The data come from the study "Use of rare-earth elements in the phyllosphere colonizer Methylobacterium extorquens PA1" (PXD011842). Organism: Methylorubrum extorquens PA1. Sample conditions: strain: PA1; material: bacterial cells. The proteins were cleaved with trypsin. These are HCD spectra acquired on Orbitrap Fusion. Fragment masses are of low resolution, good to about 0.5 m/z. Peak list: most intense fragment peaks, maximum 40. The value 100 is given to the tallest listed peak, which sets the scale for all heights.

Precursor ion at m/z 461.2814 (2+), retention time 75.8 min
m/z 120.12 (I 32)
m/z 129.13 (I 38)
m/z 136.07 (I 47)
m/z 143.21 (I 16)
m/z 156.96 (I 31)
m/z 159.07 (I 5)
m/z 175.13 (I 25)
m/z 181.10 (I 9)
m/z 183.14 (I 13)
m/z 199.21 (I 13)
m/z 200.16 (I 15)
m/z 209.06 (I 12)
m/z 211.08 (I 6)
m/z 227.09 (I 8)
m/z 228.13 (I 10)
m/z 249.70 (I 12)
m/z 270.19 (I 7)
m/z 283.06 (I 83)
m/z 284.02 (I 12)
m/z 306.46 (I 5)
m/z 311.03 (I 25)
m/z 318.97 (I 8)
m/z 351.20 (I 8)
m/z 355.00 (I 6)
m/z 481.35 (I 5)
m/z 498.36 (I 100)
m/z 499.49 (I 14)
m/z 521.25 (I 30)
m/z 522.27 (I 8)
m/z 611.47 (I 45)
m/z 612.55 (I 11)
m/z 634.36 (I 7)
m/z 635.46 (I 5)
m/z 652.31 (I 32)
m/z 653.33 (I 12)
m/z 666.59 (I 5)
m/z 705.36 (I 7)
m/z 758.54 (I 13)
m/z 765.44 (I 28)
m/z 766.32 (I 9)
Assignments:
175.13	y1 +R
498.36	y4 +PIL
249.70	y4^2+
611.47	y5 +L
306.46	y5^2+
758.54	y6 +F
311.03	b2 +YF
521.25	b4 +LP
634.36	b5 +I
270.19	y2-H2O
481.35	y4-NH3
283.06	a2
120.12	imm. F
499.49	y4 13C
522.27	b4 13C
612.55	y5 13C
Peptide matches:
1. YFLPILR (99%)
Chemical formula: C47H72N10O9; Theoretical neutral mass: 920.5484 Da; From protein: Proline--tRNA ligase (proS, A9W1L5); Organism: Methylorubrum extorquens; Measured neutral mass: 920.548 Da